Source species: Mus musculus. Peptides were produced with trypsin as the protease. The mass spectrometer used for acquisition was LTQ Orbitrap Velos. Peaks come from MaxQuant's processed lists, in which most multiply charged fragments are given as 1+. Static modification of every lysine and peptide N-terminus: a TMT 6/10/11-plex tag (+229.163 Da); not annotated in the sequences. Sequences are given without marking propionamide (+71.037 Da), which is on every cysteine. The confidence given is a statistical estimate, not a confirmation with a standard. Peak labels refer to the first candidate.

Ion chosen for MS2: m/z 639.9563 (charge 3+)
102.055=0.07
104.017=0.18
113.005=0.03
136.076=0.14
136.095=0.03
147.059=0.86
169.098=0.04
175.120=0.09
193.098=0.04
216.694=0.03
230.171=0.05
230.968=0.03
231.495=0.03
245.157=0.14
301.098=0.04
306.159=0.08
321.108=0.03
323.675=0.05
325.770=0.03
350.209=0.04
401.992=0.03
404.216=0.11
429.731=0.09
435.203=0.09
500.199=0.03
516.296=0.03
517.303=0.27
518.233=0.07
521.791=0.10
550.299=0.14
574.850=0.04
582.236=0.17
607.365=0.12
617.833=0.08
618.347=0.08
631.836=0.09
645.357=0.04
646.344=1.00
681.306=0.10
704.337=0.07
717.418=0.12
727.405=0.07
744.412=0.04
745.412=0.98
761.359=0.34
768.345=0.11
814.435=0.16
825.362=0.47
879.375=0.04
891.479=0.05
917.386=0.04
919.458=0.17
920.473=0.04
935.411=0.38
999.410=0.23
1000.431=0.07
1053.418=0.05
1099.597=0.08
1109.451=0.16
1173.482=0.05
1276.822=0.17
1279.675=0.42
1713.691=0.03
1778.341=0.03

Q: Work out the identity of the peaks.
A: 102.055 -> imm E, 175.120 -> y1+, 230.171 -> tag ion, 306.159 -> y2+, 404.216 -> b1+, 435.203 -> y3+, 517.303 -> b2+, 582.236 -> y4+, 618.347 -> a3+, 646.344 -> b3+, 681.306 -> y5+, 704.337 -> y6-CH4SO+, 717.418 -> a4+, 727.405 -> b4-H2O+, 745.412 -> b4+, 761.359 -> y7-CH4SO+, 768.345 -> y6+, 825.362 -> y7+, 919.458 -> b5+, 935.411 -> y8-CH4SO+, 999.410 -> y8+, 1109.451 -> y9-CH4SO+

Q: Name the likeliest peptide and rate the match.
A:
1. CIEVCCGSVM[Oxidation]EMR 99%